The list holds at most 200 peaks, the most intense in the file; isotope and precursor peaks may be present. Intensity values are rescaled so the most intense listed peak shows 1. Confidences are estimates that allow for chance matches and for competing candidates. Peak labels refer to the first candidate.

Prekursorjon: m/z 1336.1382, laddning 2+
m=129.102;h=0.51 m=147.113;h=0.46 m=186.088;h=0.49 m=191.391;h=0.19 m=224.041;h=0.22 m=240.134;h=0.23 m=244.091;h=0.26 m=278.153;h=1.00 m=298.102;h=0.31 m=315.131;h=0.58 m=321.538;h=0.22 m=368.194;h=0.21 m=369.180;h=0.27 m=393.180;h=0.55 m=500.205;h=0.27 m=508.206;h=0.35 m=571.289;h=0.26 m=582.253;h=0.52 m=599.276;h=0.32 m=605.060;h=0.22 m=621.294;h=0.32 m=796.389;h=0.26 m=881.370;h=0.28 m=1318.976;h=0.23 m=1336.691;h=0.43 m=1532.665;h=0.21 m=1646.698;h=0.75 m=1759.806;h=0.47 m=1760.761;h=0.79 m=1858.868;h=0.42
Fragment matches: {"147.113": "y(1)", "278.153": "y(2)", "393.180": "y(3)", "508.206": "y(4)", "621.294": "y(5)", "881.370": "y(7)", "1532.665": "y(13)", "1646.698": "y(14)", "1759.806": "y(15)", "1858.868": "y(16)", "186.088": "b(2)", "315.131": "b(3)", "500.205": "b(5)", "599.276": "b(6)", "129.102": "y(1)-18", "298.102": "b(3)-17", "582.253": "b(6)-17", "796.389": "b(8)-17", "244.091": "internal-NE"}
Candidates:
#1 ANEQGVTLVINTDAHNIEMLDDMK (confidence 99%)
Molecular formula: C111H183N31O41S2
Backbone bonds with an ion: 14 of 23
Protein: DNA polymerase/3'-5' exonuclease PolX (polX, P94544)
Taxon: Bacillus subtilis
Observed mass: 2670.262 Da
Residues the ladder does not order: A1-N2, Q4-G5, T7-L8, T12-I17, E18-M19

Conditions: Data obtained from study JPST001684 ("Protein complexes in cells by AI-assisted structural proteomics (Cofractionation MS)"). The origin of the sample is Bacillus subtilis subsp. subtilis str. 168. Conditions of this sample: strain: 168. Digest: trypsin. Source instrument: Q Exactive.